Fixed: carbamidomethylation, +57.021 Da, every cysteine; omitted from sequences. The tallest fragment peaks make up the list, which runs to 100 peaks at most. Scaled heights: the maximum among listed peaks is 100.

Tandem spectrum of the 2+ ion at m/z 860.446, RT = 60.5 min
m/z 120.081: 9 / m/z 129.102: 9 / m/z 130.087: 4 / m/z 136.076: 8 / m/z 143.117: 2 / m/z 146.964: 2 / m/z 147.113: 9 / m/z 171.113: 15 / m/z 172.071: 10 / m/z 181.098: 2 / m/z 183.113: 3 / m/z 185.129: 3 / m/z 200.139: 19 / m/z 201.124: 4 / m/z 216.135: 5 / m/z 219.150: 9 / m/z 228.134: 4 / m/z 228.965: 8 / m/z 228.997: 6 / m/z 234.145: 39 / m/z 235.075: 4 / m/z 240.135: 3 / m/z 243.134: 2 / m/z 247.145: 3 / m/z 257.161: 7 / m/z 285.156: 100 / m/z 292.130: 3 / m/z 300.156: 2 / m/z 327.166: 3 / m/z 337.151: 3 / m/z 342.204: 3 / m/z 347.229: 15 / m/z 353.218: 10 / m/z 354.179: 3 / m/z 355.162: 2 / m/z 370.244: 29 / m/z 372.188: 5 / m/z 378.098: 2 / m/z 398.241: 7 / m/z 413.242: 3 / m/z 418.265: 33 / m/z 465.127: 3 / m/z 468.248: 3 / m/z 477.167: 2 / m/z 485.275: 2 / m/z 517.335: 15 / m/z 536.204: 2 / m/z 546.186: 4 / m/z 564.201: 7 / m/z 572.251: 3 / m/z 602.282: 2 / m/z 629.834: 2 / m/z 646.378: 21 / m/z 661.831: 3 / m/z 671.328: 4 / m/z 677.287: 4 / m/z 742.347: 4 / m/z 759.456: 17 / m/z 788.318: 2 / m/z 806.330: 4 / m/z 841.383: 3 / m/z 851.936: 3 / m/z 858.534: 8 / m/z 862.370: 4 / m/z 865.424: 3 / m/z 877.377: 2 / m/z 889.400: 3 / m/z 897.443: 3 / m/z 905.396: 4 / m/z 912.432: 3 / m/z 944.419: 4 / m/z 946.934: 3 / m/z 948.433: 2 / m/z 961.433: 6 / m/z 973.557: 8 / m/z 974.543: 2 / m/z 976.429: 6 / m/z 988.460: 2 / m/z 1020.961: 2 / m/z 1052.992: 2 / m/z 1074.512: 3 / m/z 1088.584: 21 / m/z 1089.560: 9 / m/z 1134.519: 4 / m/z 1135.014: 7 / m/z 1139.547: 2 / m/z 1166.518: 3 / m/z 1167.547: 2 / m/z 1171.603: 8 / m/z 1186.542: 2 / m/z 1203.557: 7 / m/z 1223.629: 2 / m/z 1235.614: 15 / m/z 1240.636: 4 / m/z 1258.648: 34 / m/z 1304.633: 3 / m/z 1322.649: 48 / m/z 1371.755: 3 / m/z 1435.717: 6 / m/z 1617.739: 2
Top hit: IGNISM[Oxidation]DDVIEVAISK 0.99
PTMs: oxidation on M6 | Calculated mass: 1718.8761 Da | Intensity explained: 73% | Bonds covered: 14 of 15 | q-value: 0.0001 | Precursor neutral mass: 1718.877 Da | Stretches of unproven order: I1-G2
What each peak is:
  129.10 y1-H2O
  130.09 y1-NH3
  143.12 a2
  147.11 y1
  171.11 b2
  172.07 int GN
  183.11 int IS-H2O
  185.13 int AI
  200.14 int NI-CO
  201.12 int IS
  216.14 y2-H2O
  228.13 int NI
  234.15 y2
  235.08 int SM[Oxidation]
  243.13 int IE
  257.16 a3
  285.16 b3
  300.16 int EVA
  342.20 int VIE
  347.23 y3
  370.24 a4
  372.19 int GNIS
  378.10 int M[Oxidation]DD
  398.24 b4
  413.24 int IEVA
  418.27 y4
  465.13 int SM[Oxidation]DD
  468.25 b5-NH3
  477.17 int M[Oxidation]DDV
  485.28 b5
  517.34 y5
  629.83 y12-CH4SO++
  646.38 y6
  661.83 y12++
  759.46 y7
  851.94 p-NH3++
  858.53 y8
  862.37 b8
  961.43 b9
  973.56 y9
  1074.51 b10
  1088.58 y10
  1186.54 b11-NH3
  1203.56 b11
  1235.61 y11
  1258.65 y12-CH4SO
  1304.63 y12-H2O
  1322.65 y12

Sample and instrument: Sample conditions: organism: Metallosphaera javensis; material: whole cells; treatment: none (host monoculture). Proteins were cut into peptides with trypsin. Recorded with HCD fragmentation (instrument: Orbitrap Exploris 480).